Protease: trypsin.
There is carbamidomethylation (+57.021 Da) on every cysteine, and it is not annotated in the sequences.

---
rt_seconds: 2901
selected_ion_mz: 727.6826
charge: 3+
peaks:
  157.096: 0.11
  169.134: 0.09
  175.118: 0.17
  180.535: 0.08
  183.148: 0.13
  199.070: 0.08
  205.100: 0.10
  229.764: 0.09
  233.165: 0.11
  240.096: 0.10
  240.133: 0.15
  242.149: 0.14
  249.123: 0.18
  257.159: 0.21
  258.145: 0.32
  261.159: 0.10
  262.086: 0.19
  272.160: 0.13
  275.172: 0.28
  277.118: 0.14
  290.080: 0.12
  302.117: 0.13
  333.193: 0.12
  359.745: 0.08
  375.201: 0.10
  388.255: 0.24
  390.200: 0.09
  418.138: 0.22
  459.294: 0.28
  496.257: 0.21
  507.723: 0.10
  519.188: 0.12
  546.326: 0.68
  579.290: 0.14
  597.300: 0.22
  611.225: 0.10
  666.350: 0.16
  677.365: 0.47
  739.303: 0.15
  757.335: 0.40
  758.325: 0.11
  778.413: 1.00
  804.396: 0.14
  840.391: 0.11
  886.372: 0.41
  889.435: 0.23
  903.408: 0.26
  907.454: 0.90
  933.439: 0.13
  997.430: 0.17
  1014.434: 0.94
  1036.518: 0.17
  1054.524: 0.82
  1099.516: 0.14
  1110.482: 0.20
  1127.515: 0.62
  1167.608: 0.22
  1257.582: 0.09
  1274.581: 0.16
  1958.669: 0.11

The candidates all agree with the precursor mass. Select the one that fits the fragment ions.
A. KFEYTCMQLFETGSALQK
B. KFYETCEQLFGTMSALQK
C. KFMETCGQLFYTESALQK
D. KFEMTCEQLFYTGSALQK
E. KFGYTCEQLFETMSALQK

E

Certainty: very high, 99%
Interpreted peaks: 233.165: int LF-CO | 242.149: int QL | 249.123: int FE-CO | 257.159: y2-H2O | 258.145: y2-NH3 | 261.159: int LF | 262.086: int TC | 272.160: int SAL | 275.172: y2 | 277.118: int FE | 290.080: int CE | 333.193: b3 | 388.255: y3 | 390.200: int LFE | 418.138: int CEQ | 459.294: y4 | 496.257: b4 | 507.723: b8^2+ | 519.188: int TCEQ | 546.326: y5 | 579.290: b5-H2O | 597.300: b5 | 677.365: y6 | 757.335: b6 | 778.413: y7 | 886.372: b7 | 889.435: y8-H2O | 907.454: y8 | 1014.434: b8 | 1036.518: y9-H2O | 1054.524: y9 | 1110.482: b9-NH3 | 1127.515: b9 | 1167.608: y10 | 1274.581: b10